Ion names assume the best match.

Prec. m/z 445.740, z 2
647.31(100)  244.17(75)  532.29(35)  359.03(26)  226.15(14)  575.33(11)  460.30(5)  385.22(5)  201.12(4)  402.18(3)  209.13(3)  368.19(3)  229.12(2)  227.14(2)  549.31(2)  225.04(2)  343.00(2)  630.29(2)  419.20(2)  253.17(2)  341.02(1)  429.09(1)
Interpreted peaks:
244.17	y2
229.12	b2
385.22	b3
532.29	b4
647.31	b5
226.15	y2-H2O
227.14	y2-NH3
368.19	b3-NH3
630.29	b5-NH3
201.12	a2
419.20	RFD internal
Candidate: DLRFDPK
How sure: confident
PTMs: none
Share of listed intensity explained: 81%
Cleavages seen: 4 of 6
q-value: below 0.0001
Organism: Chaetomium thermophilum
Observed mass: 889.465 Da
Residues whose order the peaks leave open: D1-L2, P6-K7

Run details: Derived from Thermochaetoides thermophila. Recorded for this sample: material: purified mitochondrial complex I. Enzyme: trypsin. The measurements used Orbitrap Fusion Lumos as the mass spectrometer and HCD for fragmentation.